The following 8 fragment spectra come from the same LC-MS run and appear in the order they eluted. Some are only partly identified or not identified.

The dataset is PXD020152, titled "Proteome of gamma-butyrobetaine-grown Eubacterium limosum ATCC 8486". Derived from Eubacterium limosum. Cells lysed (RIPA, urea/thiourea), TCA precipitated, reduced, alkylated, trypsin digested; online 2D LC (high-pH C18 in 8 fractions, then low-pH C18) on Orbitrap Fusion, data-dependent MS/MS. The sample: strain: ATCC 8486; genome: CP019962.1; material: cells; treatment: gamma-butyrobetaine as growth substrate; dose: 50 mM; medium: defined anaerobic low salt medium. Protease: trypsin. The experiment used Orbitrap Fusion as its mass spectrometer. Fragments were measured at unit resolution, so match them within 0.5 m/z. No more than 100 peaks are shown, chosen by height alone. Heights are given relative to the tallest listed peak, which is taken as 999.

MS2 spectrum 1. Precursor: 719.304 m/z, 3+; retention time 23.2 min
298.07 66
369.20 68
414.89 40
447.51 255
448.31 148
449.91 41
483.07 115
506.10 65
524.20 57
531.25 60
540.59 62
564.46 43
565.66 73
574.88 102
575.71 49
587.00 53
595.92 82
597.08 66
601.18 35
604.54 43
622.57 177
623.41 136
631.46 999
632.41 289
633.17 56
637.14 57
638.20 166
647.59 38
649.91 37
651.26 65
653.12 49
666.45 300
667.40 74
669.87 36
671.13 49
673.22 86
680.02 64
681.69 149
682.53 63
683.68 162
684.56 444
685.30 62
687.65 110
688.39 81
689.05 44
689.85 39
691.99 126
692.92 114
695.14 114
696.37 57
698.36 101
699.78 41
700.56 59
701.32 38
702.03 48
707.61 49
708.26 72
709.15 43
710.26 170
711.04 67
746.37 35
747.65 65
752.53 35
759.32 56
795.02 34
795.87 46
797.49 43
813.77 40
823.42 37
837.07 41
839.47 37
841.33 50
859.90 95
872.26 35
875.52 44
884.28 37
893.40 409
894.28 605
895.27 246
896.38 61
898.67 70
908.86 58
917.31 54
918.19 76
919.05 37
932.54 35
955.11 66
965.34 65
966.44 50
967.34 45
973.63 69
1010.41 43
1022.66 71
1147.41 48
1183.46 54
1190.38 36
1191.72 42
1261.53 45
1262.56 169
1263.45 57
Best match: QVMASM[Oxidation]SAAPAEAPSC[Carbamidomethyl]AC[Carbamidomethyl]GDK via the M+1 peak - moderate or QVM[Oxidation]ASMSAAPAEAPSC[Carbamidomethyl]AC[Carbamidomethyl]GDK via the M+1 peak - very low
Matched peaks (first sequence): y6 710.26; y8 894.28; y9 965.34; y12 1262.56; b9 893.40; b12 1190.38; b12^2 595.92; b13 1261.53; b13^2 631.46; b9^2 or y8^2 447.51; y8 13C 895.27; y9 13C 966.44; y12 13C 1263.45

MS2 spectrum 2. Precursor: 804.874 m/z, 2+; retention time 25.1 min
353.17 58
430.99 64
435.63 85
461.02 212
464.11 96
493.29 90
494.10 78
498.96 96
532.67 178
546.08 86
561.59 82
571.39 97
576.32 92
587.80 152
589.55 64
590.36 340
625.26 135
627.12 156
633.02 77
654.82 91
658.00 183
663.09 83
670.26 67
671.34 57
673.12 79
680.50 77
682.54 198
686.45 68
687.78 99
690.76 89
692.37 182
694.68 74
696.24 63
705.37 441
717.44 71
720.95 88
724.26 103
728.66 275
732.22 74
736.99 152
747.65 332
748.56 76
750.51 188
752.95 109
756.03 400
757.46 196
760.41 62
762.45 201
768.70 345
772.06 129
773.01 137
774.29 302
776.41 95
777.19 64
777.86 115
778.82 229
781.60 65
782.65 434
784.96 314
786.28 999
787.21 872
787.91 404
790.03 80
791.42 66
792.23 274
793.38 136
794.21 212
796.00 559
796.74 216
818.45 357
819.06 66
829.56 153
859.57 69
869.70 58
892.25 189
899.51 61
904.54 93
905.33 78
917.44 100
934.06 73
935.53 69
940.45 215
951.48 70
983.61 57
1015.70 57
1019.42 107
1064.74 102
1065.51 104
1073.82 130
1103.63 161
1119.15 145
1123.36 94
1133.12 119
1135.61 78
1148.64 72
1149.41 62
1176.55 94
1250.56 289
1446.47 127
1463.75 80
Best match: DENGEFVLN[Deamidated]EEGKK - very high
Matched peaks: y5 590.36; y6 705.37; y7 818.45; y8 917.44; y11 1250.56; y13^2 747.65; b6 692.37; b7 791.42; b8 904.54; b9 1019.42; b10 1148.64; y8-H2O 899.51; y10-NH3 1176.55; b7-NH3 774.29; parent-H2O^2 796.00

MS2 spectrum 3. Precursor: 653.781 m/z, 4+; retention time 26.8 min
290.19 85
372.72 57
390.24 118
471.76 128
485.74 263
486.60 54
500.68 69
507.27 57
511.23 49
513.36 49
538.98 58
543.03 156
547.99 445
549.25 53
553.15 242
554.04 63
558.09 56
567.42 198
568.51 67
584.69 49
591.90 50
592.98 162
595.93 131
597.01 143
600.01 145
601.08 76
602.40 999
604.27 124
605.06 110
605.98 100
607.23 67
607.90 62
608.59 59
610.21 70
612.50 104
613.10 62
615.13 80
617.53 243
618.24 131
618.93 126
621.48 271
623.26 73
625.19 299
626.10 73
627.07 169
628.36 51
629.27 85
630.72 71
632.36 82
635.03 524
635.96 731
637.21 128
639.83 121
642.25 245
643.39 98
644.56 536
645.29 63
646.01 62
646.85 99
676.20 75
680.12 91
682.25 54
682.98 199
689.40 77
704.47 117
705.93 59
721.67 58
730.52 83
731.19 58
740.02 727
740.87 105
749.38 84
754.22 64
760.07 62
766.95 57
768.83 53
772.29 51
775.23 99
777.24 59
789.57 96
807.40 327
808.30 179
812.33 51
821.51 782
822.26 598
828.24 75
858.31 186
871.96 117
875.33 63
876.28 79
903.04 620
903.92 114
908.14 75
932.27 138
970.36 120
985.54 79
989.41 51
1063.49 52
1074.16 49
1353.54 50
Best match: GDKDDLYYYDEEAGEVKESDDR via the M+1 peak - very high
Matched peaks: y2 290.19; y5 621.48; y6 749.38; y11^2 618.24; y13^2 740.02; y14^2 821.51; y14^3 547.99; y15^2 903.04; y15^3 602.40; b6 644.56; b7 807.40; b9^2 567.42; b10^2 625.19; b12^2 754.22; b16^2 932.27; b5-H2O 513.36; b13^2 or b7-H2O 789.57; b7 13C 808.30

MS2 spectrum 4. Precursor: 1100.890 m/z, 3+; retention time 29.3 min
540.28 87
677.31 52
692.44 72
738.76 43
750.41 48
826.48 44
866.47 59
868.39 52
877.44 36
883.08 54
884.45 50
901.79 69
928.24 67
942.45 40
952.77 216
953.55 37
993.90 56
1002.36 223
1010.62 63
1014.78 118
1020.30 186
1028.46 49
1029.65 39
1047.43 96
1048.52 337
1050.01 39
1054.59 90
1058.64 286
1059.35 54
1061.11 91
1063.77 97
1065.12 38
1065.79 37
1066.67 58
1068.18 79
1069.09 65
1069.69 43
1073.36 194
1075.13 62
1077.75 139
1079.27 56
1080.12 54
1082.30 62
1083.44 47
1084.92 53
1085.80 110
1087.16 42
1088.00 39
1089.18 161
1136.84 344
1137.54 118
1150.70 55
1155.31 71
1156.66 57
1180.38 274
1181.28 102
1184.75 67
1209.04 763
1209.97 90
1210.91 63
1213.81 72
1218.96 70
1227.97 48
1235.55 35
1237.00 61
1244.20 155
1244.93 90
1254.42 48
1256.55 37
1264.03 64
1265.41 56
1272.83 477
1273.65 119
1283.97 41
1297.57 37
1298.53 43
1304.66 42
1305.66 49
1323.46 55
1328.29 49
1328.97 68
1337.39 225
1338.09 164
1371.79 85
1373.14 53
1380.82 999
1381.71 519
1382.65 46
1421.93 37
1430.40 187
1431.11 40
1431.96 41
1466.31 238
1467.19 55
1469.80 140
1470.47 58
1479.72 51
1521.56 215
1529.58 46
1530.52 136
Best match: LQQAVSEGAGSGVIVTNDGYVVTNNHVIDGASK via the M+1 peak - very high
Matched peaks: y8 826.48; y10 1054.59; y18^2 952.77; y19^2 1002.36; y20^2 1058.64; y22^2 1136.84; y23^2 1180.38; y24^2 1209.04; y25^2 1244.20; y26^2 1272.83; y27^2 1337.39; y28^2 1380.82; y29^2 1430.40; y31^3 1020.30; b5 540.28; b9 884.45; b11 1028.46; b22^2 1073.36; b29^2 1469.80; y11-H2O 1137.54; y28-H2O^2 1371.79; b9-H2O 866.47; b11 13C 1029.65

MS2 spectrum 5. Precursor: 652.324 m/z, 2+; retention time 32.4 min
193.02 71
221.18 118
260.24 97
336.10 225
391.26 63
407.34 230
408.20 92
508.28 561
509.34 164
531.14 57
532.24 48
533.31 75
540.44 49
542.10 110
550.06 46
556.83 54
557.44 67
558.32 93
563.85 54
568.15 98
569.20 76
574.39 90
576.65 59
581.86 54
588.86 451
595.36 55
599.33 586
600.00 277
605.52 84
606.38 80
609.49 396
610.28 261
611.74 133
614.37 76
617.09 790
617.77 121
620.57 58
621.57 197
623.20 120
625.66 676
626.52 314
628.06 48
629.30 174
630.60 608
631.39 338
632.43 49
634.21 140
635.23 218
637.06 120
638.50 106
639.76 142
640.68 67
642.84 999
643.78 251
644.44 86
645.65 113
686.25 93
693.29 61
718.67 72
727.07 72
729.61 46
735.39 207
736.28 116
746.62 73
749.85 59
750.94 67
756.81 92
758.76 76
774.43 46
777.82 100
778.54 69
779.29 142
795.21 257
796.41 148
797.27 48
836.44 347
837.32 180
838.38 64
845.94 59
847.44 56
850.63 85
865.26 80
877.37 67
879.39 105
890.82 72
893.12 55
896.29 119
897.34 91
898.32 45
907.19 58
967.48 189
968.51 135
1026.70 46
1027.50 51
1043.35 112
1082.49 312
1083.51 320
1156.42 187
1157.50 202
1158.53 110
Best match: GYDMTNITFIK via the M+1 peak - very high
Matched peaks: y2 260.24; y3 407.34; y4 508.28; y6 735.39; y7 836.44; y8 967.48; y9 1082.49; b2 221.18; b3 336.10; b5 568.15; b7 795.21; b8 896.29; b9 1043.35; b10 1156.42; b5-H2O 550.06; b8-NH3 879.39; a2 193.02; parent-H2O^2 642.84; y4 13C 509.34; y6 13C 736.28; b7 13C 796.41; y7 13C 837.32; y8 13C 968.51

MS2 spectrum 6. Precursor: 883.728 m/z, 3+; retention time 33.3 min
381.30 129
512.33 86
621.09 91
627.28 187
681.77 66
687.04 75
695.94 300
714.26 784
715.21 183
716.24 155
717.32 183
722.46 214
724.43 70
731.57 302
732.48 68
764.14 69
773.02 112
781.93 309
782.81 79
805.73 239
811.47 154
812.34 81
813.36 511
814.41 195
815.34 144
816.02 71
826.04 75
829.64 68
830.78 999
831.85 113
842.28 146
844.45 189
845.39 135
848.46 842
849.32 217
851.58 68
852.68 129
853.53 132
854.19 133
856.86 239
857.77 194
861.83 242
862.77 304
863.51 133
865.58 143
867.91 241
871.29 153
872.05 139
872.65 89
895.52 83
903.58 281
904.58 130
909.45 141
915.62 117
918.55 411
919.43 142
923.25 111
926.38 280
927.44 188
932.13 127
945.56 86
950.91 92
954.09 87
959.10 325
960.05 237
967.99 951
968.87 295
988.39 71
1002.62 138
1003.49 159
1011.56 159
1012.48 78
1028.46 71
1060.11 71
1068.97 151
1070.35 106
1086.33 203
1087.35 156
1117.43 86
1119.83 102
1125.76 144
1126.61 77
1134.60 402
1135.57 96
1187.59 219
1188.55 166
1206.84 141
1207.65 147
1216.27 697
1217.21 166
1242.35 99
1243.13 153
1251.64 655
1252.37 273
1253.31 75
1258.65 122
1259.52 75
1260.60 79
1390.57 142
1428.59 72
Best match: GEYGQLHGTC[Carbamidomethyl]VGMATC[Carbamidomethyl]IVSDMYAK via the M+1 peak - very high
Matched peaks: y3 381.30; y4 512.33; y5 627.28; y6 714.26; y7 813.36; y8 926.38; y10 1187.59; y11 1258.65; b8 842.28; b13 1390.57; b14^2 731.57; b15^2 781.93; b16^2 861.83; b17^2 918.55; b18^2 967.99; b19^2 1011.56; b20^2 1068.97; b21^2 1134.60; b22^2 1216.27; b23^2 1251.64; y13-H2O 1428.59; b14-H2O^2 722.46; b18-H2O^2 959.10; b20-H2O^2 1060.11; y8-NH3 or b17-H2O^2 909.45; y9 or b10-NH3 1086.33; y6 13C 715.21; y7 13C 814.41; y8 13C 927.44; y10 13C 1188.55

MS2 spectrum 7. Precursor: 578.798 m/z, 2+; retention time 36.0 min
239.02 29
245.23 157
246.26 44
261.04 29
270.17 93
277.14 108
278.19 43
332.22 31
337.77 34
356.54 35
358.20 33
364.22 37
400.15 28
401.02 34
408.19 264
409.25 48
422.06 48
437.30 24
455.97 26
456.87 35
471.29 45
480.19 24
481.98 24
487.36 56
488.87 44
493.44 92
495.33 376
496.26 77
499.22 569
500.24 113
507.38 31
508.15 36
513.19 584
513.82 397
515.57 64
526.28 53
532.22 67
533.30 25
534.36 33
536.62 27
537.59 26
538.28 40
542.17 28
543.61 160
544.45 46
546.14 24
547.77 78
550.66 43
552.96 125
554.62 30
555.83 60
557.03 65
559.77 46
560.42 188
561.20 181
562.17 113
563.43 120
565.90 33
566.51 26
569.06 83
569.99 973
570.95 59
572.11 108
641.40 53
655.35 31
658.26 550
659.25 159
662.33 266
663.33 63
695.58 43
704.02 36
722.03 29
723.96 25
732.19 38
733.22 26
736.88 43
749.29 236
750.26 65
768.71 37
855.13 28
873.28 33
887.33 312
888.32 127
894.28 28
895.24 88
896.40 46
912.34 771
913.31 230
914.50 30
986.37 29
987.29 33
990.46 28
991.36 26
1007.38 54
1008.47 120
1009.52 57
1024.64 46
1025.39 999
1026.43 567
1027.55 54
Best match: AVVNN[Deamidated]YSYLL - moderate or AVVN[Deamidated]NYSYLL - very low
Matched peaks (first sequence): y2 245.23; y3 408.19; y4 495.33; y5 658.26; y7 887.33; y8 986.37; b3 270.17; b5 499.22; b6 662.33; b7 749.29; b8 912.34; b9 1025.39; b8-NH3 895.24; b9-NH3 1008.47; parent-H2O^2 569.99; y3 13C 409.25; y4 13C 496.26; b5 13C 500.24; y5 13C 659.25; b6 13C 663.33; b7 13C 750.26; y7 13C 888.32; b8-NH3 13C 896.40; b8 13C 913.31; b9-NH3 13C 1009.52; b9 13C 1026.43

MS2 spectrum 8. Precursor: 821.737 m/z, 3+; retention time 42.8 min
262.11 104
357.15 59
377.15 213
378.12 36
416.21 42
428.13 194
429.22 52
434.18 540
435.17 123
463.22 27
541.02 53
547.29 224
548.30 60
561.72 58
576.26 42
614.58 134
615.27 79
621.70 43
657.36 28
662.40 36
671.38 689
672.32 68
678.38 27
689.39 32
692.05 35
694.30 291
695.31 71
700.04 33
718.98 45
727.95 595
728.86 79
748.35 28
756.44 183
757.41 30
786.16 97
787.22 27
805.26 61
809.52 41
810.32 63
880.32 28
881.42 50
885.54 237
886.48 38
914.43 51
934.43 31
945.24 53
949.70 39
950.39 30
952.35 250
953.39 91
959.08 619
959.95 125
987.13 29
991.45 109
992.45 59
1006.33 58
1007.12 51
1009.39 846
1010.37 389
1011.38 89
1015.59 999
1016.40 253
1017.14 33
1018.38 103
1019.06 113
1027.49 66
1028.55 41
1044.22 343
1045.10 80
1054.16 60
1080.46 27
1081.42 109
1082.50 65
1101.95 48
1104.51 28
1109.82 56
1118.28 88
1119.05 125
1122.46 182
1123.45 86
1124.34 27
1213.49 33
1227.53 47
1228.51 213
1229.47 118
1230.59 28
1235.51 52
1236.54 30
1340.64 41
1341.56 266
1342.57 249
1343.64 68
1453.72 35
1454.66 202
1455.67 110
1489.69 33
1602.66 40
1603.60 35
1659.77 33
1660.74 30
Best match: VQEAPN[Deamidated]GLAEAFIIGEEFIGDDK - high
Matched peaks: y2 262.11; y3 377.15; y4 434.18; y5 547.29; y6 694.30; y8 952.35; y9 1009.39; y10 1122.46; y10^2 561.72; y11 1235.51; y13 1453.72; y19^2 1018.38; y20^2 1054.16; y21^2 1118.28; b3 357.15; b4 428.13; b8 810.32; b9 881.42; b11 1081.42; b12 1228.51; b12^2 614.58; b13 1341.56; b13^2 671.38; b14 1454.66; b14^2 727.95; b15^2 756.44; b17^2 885.54; b18^2 959.08; b19^2 1015.59; b20^2 1044.22; y4-H2O 416.21; y7-H2O 805.26; y8-H2O 934.43; y9-H2O 991.45; y10-H2O 1104.51; y3 13C 378.12; b4 13C 429.22; y4 13C 435.17; y5 13C 548.30; y6 13C 695.31; y8 13C 953.39; b11 13C 1082.50; y10 13C 1123.45; b12 13C 1229.47; y11 13C 1236.54; b13 13C 1342.57; b14 13C 1455.67